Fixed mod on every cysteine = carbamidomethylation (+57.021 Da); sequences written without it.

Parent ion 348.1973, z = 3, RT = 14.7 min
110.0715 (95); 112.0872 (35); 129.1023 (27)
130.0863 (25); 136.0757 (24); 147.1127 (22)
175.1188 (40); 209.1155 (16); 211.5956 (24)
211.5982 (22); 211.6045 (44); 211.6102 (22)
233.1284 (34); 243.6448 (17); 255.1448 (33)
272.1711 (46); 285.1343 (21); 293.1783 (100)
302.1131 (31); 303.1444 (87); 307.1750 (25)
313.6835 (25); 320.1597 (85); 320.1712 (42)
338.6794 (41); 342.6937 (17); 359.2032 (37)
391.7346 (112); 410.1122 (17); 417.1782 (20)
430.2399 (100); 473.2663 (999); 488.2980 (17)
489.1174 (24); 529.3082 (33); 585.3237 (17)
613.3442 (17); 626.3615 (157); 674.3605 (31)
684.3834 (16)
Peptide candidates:
1. PYRPVASPR | almost certain, 99%
Formula: C47H75N15O12
Error: -1.8 ppm
Share of listed intensity explained: 70%
Backbone bonds with an ion: 8 of 8
Source protein: Zinc finger protein ZIC 3 (ZIC3, O60481)
Position in protein: 198-206
Labelled peaks: {"175.12": "y1", "272.17": "y2", "359.20": "y3", "430.24": "y4", "529.31": "y5", "626.36": "y6", "313.68": "y6^2+", "391.73": "y7^2+", "473.27": "y8^2+", "209.12": "b3^2+", "613.34": "b5", "307.18": "b5^2+", "684.38": "b6", "342.69": "b6^2+", "255.14": "y2-NH3", "233.13": "a2", "320.17": "int(YR)", "112.09": "immonium R-NH3", "136.08": "immonium Y"}

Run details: The sample material stems from Homo sapiens. Fragmentation was carried out by HCD.